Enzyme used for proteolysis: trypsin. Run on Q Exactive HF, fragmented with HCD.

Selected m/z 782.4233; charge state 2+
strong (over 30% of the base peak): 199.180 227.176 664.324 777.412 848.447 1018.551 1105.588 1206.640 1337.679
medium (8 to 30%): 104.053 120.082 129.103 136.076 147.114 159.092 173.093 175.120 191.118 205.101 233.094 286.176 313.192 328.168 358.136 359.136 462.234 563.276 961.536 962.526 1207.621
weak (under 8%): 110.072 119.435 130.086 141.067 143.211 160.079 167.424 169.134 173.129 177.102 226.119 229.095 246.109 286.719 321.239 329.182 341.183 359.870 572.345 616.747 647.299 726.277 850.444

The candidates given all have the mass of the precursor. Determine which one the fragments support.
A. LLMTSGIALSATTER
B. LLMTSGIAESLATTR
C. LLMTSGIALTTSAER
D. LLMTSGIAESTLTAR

LLMTSGIALTTSAER, listed as C. Ion matches (b and y): 10 for A, 9 for B, 12 for C and 9 for D.

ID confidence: 99%
Annotation:
175.120	y1
462.234	y4
563.276	y5
664.324	y6
777.412	y7
848.447	y8
961.536	y9
1018.551	y10
1105.588	y11
1206.640	y12
1337.679	y13
227.176	b2
647.299	y6-17
199.180	a2
205.101	int(MT-28)
233.094	int(MT)
246.109	int(TSG)
286.176	int(ALT)
329.182	int(SGIA)
104.053	immonium M